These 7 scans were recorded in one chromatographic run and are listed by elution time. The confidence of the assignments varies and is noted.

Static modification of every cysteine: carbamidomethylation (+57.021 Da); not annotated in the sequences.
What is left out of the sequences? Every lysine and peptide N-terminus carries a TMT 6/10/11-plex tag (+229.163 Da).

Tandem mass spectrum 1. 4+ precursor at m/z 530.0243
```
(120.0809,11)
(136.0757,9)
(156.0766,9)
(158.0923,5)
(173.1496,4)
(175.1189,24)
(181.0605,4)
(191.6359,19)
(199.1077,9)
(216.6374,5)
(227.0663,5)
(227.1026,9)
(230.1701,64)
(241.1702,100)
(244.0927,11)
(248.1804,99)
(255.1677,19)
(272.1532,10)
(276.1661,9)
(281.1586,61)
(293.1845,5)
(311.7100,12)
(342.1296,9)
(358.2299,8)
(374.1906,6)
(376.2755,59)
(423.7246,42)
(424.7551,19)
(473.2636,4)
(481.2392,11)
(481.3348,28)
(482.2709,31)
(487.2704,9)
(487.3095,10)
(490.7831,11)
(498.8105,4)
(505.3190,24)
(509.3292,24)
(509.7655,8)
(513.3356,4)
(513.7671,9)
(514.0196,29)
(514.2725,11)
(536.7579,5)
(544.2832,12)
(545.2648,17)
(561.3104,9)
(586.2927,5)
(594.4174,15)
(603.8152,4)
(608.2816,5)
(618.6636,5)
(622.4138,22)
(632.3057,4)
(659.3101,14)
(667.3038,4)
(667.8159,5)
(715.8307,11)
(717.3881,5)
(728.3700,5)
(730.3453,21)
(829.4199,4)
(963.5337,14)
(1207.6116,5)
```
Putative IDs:
- M(ox)PVLPEDQDVADERTR at M+1, probability 85%
- MP(ox)VLPEDQDVADERTR at M+1, probability 5%
Molecular formula: C85[13C]4H147N24[15N]O32S
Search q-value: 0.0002
From protein: Phospholipid-transporting ATPase ABCA3 (ABCA3, Q99758)
Species: Homo sapiens
Labelled peaks (first sequence): [(158.0923, "y(1)-17"), (175.1189, "y(1)"), (216.6374, "y(3)^2+"), (230.1701, "tag ion"), (272.1532, "y(4)-18^2+"), (276.1661, "y(2)"), (281.1586, "y(4)^2+"), (342.1296, "internal-PED"), (374.1906, "y(6)^2+"), (423.7246, "y(7)^2+"), (481.2392, "y(8)^2+"), (509.3292, "b(3)-64"), (513.7671, "prec-64^4+"), (514.0196, "prec-64^4+ isotope"), (514.2725, "prec-64^4+ 2nd isotope"), (536.7579, "y(9)-17^2+"), (544.2832, "y(4)-17"), (545.2648, "y(9)^2+"), (561.3104, "y(4)"), (622.4138, "b(4)-64"), (659.3101, "y(5)-17"), (667.3038, "y(11)^2+"), (715.8307, "y(12)^2+"), (730.3453, "y(6)-17"), (829.4199, "y(7)-17"), (963.5337, "b(7)-64")]

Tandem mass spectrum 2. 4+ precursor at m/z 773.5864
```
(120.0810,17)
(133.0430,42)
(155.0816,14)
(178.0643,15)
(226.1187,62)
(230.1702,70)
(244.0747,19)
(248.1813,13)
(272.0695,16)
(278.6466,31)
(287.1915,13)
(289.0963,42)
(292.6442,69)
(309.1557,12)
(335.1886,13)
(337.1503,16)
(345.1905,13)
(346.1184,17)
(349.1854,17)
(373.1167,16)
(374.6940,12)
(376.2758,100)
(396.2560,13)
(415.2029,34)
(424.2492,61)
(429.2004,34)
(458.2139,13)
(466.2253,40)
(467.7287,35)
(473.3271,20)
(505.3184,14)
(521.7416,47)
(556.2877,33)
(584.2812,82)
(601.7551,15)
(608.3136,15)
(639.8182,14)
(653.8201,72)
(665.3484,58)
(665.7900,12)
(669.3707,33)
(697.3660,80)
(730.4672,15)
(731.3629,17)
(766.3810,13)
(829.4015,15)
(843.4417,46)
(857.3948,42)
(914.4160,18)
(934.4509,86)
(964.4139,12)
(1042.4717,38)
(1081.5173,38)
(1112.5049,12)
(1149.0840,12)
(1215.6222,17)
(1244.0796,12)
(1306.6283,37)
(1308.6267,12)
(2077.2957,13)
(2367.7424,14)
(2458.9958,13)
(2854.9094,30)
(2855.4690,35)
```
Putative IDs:
- GHCLCGQCQCTEP(ox)GAFGEMCEK at M+1, probability 70%
- GHCLCGQCQCTEPGAFGEM(ox)CEK at M+1, probability 30%
From protein: Integrin beta-5 (ITGB5, P18084)
Species: Homo sapiens
Labelled peaks (first sequence): [(120.0810, "imm(F)"), (133.0430, "imm(C(cam))"), (230.1702, "tag ion"), (287.1915, "b(1)"), (289.0963, "internal-QC"), (292.6442, "b(3)^2+"), (346.1184, "internal-CGQ"), (349.1854, "b(4)^2+"), (376.2758, "y(1)"), (396.2560, "a(2)"), (424.2492, "b(2)"), (429.2004, "b(5)^2+"), (505.3184, "y(2)"), (521.7416, "b(7)^2+"), (556.2877, "a(3)"), (584.2812, "b(3)"), (601.7551, "b(8)^2+"), (665.3484, "y(3)"), (665.7900, "b(9)^2+"), (669.3707, "a(4)"), (697.3660, "b(4)"), (829.4015, "a(5)"), (857.3948, "b(5)"), (914.4160, "b(6)"), (1042.4717, "b(7)"), (1112.5049, "y(7)-17")]

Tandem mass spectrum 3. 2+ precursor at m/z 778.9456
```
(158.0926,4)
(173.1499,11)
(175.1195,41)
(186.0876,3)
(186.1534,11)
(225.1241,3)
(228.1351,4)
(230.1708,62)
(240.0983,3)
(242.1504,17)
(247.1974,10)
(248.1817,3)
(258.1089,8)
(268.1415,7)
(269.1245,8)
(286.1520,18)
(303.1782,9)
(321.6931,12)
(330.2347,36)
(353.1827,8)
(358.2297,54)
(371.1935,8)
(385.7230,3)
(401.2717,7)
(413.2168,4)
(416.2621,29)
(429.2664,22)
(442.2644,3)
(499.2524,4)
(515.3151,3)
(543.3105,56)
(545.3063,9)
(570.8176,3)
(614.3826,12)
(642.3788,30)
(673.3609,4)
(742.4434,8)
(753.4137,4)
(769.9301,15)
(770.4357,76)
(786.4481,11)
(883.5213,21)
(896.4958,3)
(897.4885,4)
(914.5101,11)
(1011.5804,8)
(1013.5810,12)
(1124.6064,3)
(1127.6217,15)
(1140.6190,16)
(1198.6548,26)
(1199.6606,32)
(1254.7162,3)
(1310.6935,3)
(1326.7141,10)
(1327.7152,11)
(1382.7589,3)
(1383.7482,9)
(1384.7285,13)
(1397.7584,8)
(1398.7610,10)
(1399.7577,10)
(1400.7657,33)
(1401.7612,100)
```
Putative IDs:
- QANVQIQEIQR at M+1, probability 99%
Molecular formula: C63[13C]4H115N20[15N]O21
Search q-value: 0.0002
From protein: LINE-1 retrotransposable element ORF1 protein (L1RE1, Q9UN81)
Species: Homo sapiens
Labelled peaks: [(158.0926, "y(1)-17"), (175.1195, "y(1)"), (186.0876, "internal-AN"), (228.1351, "internal-VQ"), (230.1708, "tag ion"), (240.0983, "internal-QE-18"), (242.1504, "internal-QI"), (258.1089, "internal-QE"), (286.1520, "y(2)-17"), (303.1782, "y(2)"), (330.2347, "a(1)"), (353.1827, "internal-IQE-18"), (358.2297, "b(1)"), (371.1935, "internal-IQE"), (401.2717, "a(2)"), (413.2168, "internal-ANVQ"), (416.2621, "y(3)"), (429.2664, "b(2)"), (499.2524, "internal-QIQE"), (515.3151, "a(3)"), (543.3105, "b(3)"), (545.3063, "y(4)"), (614.3826, "a(4)"), (642.3788, "b(4)"), (673.3609, "y(5)"), (742.4434, "a(5)"), (753.4137, "b(5)-17"), (769.9301, "prec-17^2+"), (770.4357, "b(5)"), (786.4481, "y(6)"), (883.5213, "b(6)"), (896.4958, "y(7)-18"), (897.4885, "y(7)-17"), (914.5101, "y(7)"), (1011.5804, "b(7)"), (1013.5810, "y(8)"), (1127.6217, "y(9)"), (1140.6190, "b(8)"), (1198.6548, "y(10)"), (1199.6606, "y(10) isotope")]

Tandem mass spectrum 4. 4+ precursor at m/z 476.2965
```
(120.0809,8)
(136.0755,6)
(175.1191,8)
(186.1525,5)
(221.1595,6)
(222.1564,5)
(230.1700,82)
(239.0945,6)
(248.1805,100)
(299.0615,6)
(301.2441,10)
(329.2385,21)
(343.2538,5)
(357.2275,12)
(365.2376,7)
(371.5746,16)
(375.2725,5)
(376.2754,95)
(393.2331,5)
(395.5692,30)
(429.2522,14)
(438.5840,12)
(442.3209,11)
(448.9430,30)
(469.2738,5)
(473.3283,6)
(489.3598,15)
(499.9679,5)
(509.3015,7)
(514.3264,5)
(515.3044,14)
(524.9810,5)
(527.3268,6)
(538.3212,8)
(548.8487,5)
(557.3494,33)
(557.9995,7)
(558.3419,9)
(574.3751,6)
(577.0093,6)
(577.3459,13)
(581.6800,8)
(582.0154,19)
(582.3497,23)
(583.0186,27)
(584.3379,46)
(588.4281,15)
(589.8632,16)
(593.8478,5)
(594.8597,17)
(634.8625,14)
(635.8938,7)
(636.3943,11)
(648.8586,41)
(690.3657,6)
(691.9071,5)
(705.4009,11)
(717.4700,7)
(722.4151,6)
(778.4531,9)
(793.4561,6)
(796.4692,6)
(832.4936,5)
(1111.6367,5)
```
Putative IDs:
- VIDRLSRDELVK at M+1, probability 98%
Molecular formula: C78[13C]8H151N21[15N]2O24
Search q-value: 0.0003
From protein: Collagen alpha-1(VI) chain (COL6A1, P12109)
Species: Homo sapiens
Labelled peaks: [(230.1700, "tag ion"), (301.2441, "a(1)"), (329.2385, "b(1)"), (357.2275, "b(4)^2+"), (376.2754, "y(1)"), (395.5692, "b(8)^3+"), (438.5840, "b(9)^3+"), (442.3209, "b(2)"), (448.9430, "y(9)^3+"), (509.3015, "b(11)^3+"), (524.9810, "y(11)^3+"), (538.3212, "y(7)^2+"), (557.3494, "b(3)"), (584.3379, "b(8)-17^2+"), (588.4281, "y(3)"), (594.8597, "y(8)^2+"), (648.8586, "b(9)-17^2+"), (705.4009, "b(10)-17^2+"), (717.4700, "y(4)"), (778.4531, "y(11)-17^2+"), (832.4936, "y(5)")]

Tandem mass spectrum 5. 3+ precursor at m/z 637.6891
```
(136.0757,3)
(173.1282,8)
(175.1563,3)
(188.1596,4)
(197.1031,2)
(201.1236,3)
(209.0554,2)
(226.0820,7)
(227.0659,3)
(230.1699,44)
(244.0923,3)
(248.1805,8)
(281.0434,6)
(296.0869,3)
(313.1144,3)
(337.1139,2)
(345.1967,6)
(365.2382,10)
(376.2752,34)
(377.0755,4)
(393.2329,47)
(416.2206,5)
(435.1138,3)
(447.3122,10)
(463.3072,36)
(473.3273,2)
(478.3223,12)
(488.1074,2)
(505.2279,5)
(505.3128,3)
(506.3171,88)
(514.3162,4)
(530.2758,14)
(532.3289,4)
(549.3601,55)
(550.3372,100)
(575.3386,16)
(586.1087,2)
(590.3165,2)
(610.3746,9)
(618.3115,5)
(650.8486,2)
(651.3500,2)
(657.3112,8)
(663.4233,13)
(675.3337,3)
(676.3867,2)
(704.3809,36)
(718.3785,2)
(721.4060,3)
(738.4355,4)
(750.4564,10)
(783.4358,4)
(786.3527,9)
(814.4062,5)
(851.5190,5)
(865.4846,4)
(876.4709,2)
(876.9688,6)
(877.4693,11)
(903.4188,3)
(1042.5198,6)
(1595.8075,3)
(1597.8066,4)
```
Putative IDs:
- DCLGRLDLQYAK at M+1, probability 99%
Molecular formula: C78[13C]8H142N20[15N]2O24S
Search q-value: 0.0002
From protein: Plectin (PLEC, Q15149)
Species: Homo sapiens
Labelled peaks: [(136.0757, "imm(Y)"), (230.1699, "tag ion"), (345.1967, "b(1)"), (376.2752, "y(1)"), (416.2206, "b(5)^2+"), (447.3122, "y(2)"), (505.2279, "b(2)"), (530.2758, "b(7)^2+"), (590.3165, "a(3)"), (610.3746, "y(3)"), (618.3115, "b(3)"), (650.8486, "b(9)^2+"), (651.3500, "b(9)^2+ isotope"), (675.3337, "b(4)"), (721.4060, "y(4)-17"), (738.4355, "y(4)"), (783.4358, "y(11)^2+"), (814.4062, "b(5)-17"), (851.5190, "y(5)"), (1042.5198, "b(7)-17")]

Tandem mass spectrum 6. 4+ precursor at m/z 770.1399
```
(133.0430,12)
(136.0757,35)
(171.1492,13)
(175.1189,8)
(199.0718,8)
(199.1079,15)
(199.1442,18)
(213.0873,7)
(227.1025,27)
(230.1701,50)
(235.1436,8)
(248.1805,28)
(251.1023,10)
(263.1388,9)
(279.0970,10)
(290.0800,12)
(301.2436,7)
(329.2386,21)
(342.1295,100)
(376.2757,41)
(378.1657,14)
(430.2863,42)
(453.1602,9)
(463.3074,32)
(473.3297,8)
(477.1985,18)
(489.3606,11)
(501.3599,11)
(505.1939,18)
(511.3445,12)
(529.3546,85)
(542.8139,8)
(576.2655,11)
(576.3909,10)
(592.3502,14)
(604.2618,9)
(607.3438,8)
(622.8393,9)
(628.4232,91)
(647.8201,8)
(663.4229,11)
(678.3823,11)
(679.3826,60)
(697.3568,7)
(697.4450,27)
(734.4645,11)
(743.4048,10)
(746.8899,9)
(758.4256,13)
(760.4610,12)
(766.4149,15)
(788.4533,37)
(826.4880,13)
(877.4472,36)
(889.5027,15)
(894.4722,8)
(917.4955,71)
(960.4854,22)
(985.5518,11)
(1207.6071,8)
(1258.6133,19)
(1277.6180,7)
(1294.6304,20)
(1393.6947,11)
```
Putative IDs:
- VTVVCEPEDYVVVSTEM(ox)QSSESK at M+1, probability 90%
Molecular formula: C125[13C]8H216N28[15N]2O48S2
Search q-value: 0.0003
From protein: Bifunctional purine biosynthesis protein ATIC (ATIC, P31939)
Species: Homo sapiens
Labelled peaks: [(133.0430, "imm(C(cam))"), (136.0757, "imm(Y)"), (171.1492, "internal-VV-28"), (199.1079, "internal-EP-28"), (199.1442, "internal-VV"), (227.1025, "internal-EP"), (230.1701, "tag ion"), (235.1436, "internal-YV-28"), (251.1023, "internal-DY-28"), (263.1388, "internal-YV"), (279.0970, "internal-DY"), (290.0800, "internal-CE"), (301.2436, "a(1)"), (329.2386, "b(1)"), (342.1295, "internal-PED"), (376.2757, "y(1)"), (378.1657, "internal-DYV"), (430.2863, "b(2)"), (463.3074, "y(2)"), (501.3599, "a(3)"), (505.1939, "internal-PEDY"), (511.3445, "b(3)-18"), (529.3546, "b(3)"), (592.3502, "y(3)"), (604.2618, "internal-PEDYV"), (628.4232, "b(4)"), (679.3826, "y(4)"), (760.4610, "a(5)"), (766.4149, "y(5)"), (788.4533, "b(5)"), (877.4472, "y(6)-17"), (889.5027, "a(6)"), (894.4722, "y(6)"), (917.4955, "b(6)"), (1207.6071, "y(9)-64"), (1258.6133, "b(9)"), (1294.6304, "y(10)-64"), (1393.6947, "y(11)-64")]

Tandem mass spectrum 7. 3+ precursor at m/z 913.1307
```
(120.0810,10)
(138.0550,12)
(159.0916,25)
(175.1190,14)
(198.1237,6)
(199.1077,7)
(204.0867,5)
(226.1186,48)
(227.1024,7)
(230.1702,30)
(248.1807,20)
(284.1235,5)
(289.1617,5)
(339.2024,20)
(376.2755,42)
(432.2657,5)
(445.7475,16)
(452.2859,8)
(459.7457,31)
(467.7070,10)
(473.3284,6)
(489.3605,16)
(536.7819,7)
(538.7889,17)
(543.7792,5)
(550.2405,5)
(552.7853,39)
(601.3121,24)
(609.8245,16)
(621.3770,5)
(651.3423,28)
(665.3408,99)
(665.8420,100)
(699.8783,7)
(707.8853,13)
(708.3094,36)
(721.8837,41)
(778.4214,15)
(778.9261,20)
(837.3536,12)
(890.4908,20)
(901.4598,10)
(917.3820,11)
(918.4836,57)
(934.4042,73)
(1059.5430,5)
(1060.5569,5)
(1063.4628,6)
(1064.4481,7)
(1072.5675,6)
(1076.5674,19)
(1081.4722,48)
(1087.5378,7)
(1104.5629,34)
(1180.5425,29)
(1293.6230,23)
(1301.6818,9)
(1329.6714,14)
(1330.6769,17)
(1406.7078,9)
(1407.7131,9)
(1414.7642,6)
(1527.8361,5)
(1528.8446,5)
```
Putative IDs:
- RTTSGGEWPQILVFPEGTCTNR at M+2, probability 99%
Molecular formula: C116[13C]4H188N33[15N]O37S
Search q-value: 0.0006
From protein: Lysophosphatidylcholine acyltransferase 2 (LPCAT2, Q7L5N7)
Species: Homo sapiens
Labelled peaks: [(120.0810, "imm(F)"), (159.0916, "imm(W)"), (175.1190, "y(1)"), (198.1237, "internal-PQ-28"), (199.1077, "internal-PE-28"), (226.1186, "internal-PQ"), (227.1024, "internal-PE"), (230.1702, "tag ion"), (284.1235, "internal-PEG"), (289.1617, "y(2)"), (339.2024, "internal-PQI"), (452.2859, "internal-PQIL"), (459.7457, "b(7)^2+"), (467.7070, "y(8)^2+"), (543.7792, "b(8)-18^2+"), (550.2405, "y(4)"), (552.7853, "b(8)^2+"), (601.3121, "b(9)^2+"), (665.3408, "b(10)^2+"), (665.8420, "b(10)^2+ isotope"), (708.3094, "y(6)"), (721.8837, "b(11)^2+"), (778.4214, "b(12)^2+"), (778.9261, "b(12)^2+ isotope"), (837.3536, "y(7)"), (890.4908, "a(7)"), (901.4598, "b(7)-17"), (917.3820, "y(8)-17"), (918.4836, "b(7)"), (934.4042, "y(8)"), (1063.4628, "y(9)-18"), (1064.4481, "y(9)-17"), (1076.5674, "a(8)"), (1081.4722, "y(9)"), (1087.5378, "b(8)-17"), (1104.5629, "b(8)"), (1180.5425, "y(10)"), (1293.6230, "y(11)"), (1301.6818, "a(10)"), (1329.6714, "b(10)"), (1330.6769, "b(10) isotope"), (1406.7078, "y(12)"), (1407.7131, "y(12) isotope")]

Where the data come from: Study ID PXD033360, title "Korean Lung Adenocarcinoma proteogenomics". Sample: Homo sapiens. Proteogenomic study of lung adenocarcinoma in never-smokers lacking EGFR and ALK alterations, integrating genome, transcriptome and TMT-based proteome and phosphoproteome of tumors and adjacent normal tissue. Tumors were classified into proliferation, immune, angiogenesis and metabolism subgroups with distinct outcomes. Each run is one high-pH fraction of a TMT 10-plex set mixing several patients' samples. Recorded for this sample: material: lung tissue; clinical group: never-smoker lung adenocarcinoma without EGFR or ALK alteration; extract: tryptic peptides, high-pH reversed-phase fraction, global proteome; fraction: 2. Digest: trypsin. Mass spectrometer: Q Exactive. Fragmentation method: HCD.